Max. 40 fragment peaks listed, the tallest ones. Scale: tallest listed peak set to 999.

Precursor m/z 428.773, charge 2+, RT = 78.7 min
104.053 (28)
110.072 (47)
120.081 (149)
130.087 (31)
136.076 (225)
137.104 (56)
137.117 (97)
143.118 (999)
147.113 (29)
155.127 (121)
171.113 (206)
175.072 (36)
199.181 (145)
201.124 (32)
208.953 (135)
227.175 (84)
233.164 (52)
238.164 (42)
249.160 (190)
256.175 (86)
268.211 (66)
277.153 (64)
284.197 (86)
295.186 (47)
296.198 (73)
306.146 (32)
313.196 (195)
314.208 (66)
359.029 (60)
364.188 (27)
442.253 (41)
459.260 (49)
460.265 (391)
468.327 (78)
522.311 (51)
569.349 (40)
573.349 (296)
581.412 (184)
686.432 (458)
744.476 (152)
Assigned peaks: a2 143.118, y6 686.432, y4 460.265, y5 573.349, b2 171.113, y3 313.196, immonium F 120.081, int IL-CO 199.181, y1 155.127, y1-H2O 137.117, y2 256.175, b3 284.197, int IL 227.175, y3-H2O 295.186, y2-H2O 238.164, y4-H2O 442.253, int FGT 306.146
Sequence: GILLFGTK[Label:13C(6)15N(2)]
Posterior probability: 99%
Other candidates: none
Matched intensity: 66%
Bonds covered: 6 of 7
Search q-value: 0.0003
From protein: Very long-chain specific acyl-CoA dehydrogenase, mitochondrial (ACADVL, P49748)
Position in protein: 188-195
Species: Homo sapiens
Measured neutral mass: 855.531 Da
Stretches of unproven order: G1-I2

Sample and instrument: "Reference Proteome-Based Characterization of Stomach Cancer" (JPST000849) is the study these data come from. The sample was prepared from Homo sapiens. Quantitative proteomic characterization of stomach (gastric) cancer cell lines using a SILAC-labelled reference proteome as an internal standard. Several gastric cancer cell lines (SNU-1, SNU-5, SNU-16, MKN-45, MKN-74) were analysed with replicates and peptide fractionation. Peptides were produced with trypsin as the protease. Spectra were acquired by HCD fragmentation; the instrument was Q Exactive.